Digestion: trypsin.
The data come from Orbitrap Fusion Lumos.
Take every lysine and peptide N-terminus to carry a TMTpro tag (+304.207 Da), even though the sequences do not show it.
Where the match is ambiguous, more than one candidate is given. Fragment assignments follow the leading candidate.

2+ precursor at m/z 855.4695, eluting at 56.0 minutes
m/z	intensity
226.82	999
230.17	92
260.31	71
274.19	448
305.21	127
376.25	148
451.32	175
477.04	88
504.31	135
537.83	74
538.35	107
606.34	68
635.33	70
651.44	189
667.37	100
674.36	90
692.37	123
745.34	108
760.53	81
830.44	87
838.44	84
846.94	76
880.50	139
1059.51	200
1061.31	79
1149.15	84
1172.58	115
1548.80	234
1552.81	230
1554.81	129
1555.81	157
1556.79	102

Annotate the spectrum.
b6: 1059.51
y3: 651.44
y1: 451.32
b1: 376.25
y5: 880.50
b2: 504.31
tag ion: 305.21
b7: 1172.58
y2: 538.35
b3: 667.37
b4: 830.44

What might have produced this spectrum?
AQYYNDLSK (confident)

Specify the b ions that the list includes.
b1, b2, b3, b4, b6 and b7.